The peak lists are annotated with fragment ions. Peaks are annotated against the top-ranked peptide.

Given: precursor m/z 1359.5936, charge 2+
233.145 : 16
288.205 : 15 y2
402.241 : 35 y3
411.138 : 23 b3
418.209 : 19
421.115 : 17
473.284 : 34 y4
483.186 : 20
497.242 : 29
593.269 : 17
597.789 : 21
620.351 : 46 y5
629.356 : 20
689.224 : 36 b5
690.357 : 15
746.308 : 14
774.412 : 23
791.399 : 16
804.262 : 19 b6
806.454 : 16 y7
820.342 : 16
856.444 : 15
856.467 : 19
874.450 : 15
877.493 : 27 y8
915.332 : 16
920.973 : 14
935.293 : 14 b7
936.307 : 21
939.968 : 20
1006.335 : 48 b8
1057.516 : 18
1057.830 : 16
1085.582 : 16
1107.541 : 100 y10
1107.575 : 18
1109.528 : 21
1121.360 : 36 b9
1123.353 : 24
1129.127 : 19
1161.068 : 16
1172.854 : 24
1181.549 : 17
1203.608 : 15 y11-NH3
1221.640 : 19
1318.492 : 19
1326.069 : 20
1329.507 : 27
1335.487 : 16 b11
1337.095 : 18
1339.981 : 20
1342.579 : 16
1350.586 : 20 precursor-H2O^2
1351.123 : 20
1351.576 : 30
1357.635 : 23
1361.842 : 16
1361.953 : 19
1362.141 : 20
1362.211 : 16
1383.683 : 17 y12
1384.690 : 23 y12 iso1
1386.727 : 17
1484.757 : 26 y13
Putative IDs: {"YSC[Carbamidomethyl]YDDMADLTYLN[Deamidated]DASVFANLR": "95%"}
Modified residues: carbamidomethylation on C3 and deamidation on N14; Formula: C118H172N28O42S2; Calculated monoisotopic mass: 2717.1625 Da; Mass error: +3.7 ppm; Share of listed intensity explained: 40%; Neutral mass: 2717.173 Da; Order not shown by the fragments: Y1-C3, Y4-D5, Y12-L13, N14-D15, S17-V18, L22-R23

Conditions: The origin of the sample is Adineta vaga. Sample conditions: material: whole animal soluble protein extract. The digest was prepared with trypsin. Instrument = timsTOF Pro.